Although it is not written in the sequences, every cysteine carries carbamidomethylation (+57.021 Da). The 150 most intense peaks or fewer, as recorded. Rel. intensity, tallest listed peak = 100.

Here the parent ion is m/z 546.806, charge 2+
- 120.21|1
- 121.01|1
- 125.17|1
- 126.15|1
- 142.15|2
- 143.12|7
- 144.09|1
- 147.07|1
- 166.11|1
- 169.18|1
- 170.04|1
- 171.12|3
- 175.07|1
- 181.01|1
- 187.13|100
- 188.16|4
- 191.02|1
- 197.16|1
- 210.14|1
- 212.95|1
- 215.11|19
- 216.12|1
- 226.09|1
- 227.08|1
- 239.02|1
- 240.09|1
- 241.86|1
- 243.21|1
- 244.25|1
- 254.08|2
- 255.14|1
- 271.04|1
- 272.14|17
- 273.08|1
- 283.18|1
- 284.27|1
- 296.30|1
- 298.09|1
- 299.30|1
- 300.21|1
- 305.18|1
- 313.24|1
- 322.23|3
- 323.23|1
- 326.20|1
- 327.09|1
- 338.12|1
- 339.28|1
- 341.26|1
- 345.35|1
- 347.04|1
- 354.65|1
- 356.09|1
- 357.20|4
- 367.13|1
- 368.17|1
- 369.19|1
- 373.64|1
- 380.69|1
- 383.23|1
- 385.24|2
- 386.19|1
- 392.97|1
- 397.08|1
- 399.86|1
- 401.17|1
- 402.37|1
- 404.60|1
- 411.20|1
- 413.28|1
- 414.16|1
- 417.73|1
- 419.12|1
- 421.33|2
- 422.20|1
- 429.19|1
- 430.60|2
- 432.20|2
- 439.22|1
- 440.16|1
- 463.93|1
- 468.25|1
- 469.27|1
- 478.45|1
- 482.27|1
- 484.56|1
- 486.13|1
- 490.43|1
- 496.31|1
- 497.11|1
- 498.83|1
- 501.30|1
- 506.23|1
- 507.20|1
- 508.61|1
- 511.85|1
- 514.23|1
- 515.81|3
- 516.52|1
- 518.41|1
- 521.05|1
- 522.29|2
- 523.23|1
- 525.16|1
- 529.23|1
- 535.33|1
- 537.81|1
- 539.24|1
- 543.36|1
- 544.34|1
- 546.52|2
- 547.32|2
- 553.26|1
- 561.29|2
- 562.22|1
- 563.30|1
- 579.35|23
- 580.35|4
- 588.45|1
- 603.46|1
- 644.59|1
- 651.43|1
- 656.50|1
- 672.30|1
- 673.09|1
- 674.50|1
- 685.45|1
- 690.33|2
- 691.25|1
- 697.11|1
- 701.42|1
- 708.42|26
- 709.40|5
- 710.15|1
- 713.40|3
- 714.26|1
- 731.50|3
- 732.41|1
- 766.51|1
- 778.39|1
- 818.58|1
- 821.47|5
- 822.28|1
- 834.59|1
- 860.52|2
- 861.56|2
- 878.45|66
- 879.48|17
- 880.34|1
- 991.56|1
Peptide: TIGLEGTVRF
Assignment confidence: high, 99%
PTMs: none | Molecular formula: C49H81N13O15 | Explained intensity: 76% | Bond coverage: 5 of 9 | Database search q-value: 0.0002 | Measured neutral mass: 1091.597 Da | Order taken from the database: T1-I2, G6-V8, R9-F10
Fragment annotation: a2+ = 187.13, b2+ = 215.11, b3+ = 272.14, y2+ = 322.23, a4+ = 357.20, b4+ = 385.24, b4+ 13C = 386.19, y5-H2O+ = 561.29, y5-H2O+ 13C = 562.22, y5+ = 579.35, y5+ 13C = 580.35, y6-H2O+ = 690.33, y6-H2O+ 13C = 691.25, y6+ = 708.42, y6+ 13C = 709.40, y7+ = 821.47, y7+ 13C = 822.28, y8+ = 878.45, y8+ 13C = 879.48

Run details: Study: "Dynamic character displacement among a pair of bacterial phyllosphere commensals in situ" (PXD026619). The study's record names Rhizobium sp. Leaf68 and Sphingomonas sp. Leaf257. Enzyme: trypsin. Spectra from Orbitrap Fusion, fragmentation method HCD. MS2 resolution: low (0.5 m/z tolerance).